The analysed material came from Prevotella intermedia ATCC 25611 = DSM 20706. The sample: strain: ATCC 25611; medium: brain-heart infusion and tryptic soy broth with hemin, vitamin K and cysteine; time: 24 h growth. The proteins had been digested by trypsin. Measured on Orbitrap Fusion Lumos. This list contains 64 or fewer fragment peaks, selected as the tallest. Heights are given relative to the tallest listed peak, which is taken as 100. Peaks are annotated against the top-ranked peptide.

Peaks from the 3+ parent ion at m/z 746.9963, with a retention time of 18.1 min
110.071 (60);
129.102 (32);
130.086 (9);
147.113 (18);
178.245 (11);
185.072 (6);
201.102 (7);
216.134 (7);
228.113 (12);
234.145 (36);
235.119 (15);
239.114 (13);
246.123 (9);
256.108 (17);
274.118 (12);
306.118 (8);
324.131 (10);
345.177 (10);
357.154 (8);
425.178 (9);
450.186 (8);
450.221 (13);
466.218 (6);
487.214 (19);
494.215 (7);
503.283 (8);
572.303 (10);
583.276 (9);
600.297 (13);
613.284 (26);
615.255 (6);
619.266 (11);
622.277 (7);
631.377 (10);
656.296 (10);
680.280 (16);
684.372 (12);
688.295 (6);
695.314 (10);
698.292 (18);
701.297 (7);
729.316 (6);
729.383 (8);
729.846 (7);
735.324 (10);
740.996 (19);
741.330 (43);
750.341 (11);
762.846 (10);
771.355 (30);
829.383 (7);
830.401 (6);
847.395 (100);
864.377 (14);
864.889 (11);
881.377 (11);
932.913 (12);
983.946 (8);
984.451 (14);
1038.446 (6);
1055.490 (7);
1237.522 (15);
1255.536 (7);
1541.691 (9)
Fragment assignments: {"imm. H": 110.07, "y(1)-H2O": 129.10, "y(1)-NH3": 130.09, "y(1)": 147.11, "y(2)-H2O": 216.13, "y(2)": 234.15, "int. HP": 235.12, "int. TH": 239.11, "a(2)": 246.12, "b(2)-H2O": 256.11, "b(2)": 274.12, "int. HGE-H2O": 306.12, "int. HGE": 324.13, "y(3)-H2O": 345.18, "b(3)-H2O": 357.15, "int. THGE": 425.18, "y(4)": 450.22, "int. PSSTN": 487.21, "b(4)-H2O": 494.22, "y(5)": 613.28, "b(12)-H2O++": 619.27, "y(17)+++": 622.28, "b(6)-H2O": 680.28, "b(13)-NH3++": 688.30, "b(6)": 698.29, "p-H2O+++": 741.00, "p-NH3+++": 741.33, "y(6)": 750.34, "y(14)-NH3++": 762.85, "y(14)++": 771.36, "y(7)-H2O": 829.38, "y(7)": 847.40, "y(16)++": 864.38, "y(17)++": 932.91, "y(8)": 984.45, "y(9)": 1055.49, "b(12)-H2O": 1237.52, "b(12)": 1255.54, "y(14)": 1541.69}
Peptide matches:
* W[Oxidation]ATHGEPSSTNAHPHYSESK (prob. 0.75)